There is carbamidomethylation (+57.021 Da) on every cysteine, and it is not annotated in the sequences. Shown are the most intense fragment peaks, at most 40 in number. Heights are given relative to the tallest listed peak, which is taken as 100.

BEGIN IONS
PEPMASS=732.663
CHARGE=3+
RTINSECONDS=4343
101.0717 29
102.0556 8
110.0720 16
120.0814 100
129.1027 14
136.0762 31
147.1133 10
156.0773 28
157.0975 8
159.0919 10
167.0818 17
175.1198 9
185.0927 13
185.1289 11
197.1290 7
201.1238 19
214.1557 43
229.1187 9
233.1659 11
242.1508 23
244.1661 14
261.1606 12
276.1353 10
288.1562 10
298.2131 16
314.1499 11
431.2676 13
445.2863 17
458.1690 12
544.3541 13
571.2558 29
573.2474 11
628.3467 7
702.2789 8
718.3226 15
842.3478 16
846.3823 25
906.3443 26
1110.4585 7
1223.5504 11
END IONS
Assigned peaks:
mz,ion
156.08,y1 +H
573.25,y5
702.28,y6 +E
906.34,y8 +GM(ox)
458.17,b4
571.26,b5 +L
718.32,b6 +F
846.38,b7 +Q
842.35,y8-CH4SO
101.07,imm(Q)
102.06,imm(E)
110.07,imm(H)
120.08,imm(F)
Ranking:
#1 CPEALFQPSFLGM(ox)ESCGIH (0.90)
PTMs: oxidation on M13
Formula: C95H142N24O30S3
Bond coverage: 8 of 18
Precursor neutral mass: 2194.967 Da
Cleavage: one end was not made by the enzyme
Order not shown by the fragments: C1-A4, P8-L11, G12-M13, S15-I18

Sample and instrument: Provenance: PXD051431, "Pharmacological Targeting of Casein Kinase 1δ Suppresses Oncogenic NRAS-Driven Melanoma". The sample material stems from Homo sapiens. Experimental condition: strain: SK-MEL-103; material: cells; treatment: bait: FLAG-S-NRAS Q61R; extract: tandem affinity purification (anti-FLAG then S-protein). Proteins were digested with trypsin. The mass spectrometer used was Q Exactive, with HCD as the fragmentation method.